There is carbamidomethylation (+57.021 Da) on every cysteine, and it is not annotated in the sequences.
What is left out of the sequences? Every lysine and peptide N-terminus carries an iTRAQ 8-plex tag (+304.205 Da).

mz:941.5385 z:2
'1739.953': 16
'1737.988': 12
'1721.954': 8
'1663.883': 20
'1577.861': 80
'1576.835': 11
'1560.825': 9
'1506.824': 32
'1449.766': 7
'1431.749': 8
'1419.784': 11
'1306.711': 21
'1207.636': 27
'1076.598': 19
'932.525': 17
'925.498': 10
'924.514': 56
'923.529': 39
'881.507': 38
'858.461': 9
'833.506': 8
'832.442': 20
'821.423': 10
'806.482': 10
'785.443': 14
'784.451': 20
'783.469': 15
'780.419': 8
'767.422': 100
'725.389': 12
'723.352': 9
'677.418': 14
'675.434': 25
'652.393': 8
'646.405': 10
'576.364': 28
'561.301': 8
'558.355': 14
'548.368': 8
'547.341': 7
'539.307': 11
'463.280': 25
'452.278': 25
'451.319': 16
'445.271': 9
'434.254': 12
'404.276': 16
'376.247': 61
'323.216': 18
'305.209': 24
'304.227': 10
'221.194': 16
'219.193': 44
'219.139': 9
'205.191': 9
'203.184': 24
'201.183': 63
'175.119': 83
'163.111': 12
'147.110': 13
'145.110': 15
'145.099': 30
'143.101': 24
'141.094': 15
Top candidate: ASLVMGGERPEK - 99%
Modified residues: only the fixed ones | Chemical formula: C67[13C]14H140N22[15N]2O24S | Calculated mass: 1881.0603 Da | Intensity explained: 27% | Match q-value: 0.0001 | Source protein: Trans-1,2-dihydrobenzene-1,2-diol dehydrogenase (C7M84_009693, A0A423T623) | Protein positions: 184-195 | Peptide ends: one end was not made by the enzyme | Order taken from the database: G6-E8, P10-E11
Labelled peaks: y1 at 451.32; y3 at 677.42; y4 at 833.51; y7 at 1076.60; y8 at 1207.64; y9 at 1306.71; y10 at 1419.78; y11 at 1506.82; b1 at 376.25; b2 at 463.28; b3 at 576.36; b4 at 675.43; b5 at 806.48; b11 at 1431.75; b2-H2O at 445.27; b3-H2O at 558.36; a3 at 548.37; prec-H2O^2 at 932.53; intact tag at 305.21

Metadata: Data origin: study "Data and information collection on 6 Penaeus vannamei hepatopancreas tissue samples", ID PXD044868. The biological material was derived from Penaeus vannamei. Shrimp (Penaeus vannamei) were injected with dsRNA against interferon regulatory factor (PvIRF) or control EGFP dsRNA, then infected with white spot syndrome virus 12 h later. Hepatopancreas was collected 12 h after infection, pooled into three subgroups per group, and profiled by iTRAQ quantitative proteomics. The sample: material: hepatopancreas; treatment: white spot syndrome virus infection; time: 12 h post infection. The digesting enzyme was trypsin. Instrument for these spectra: Q Exactive HF.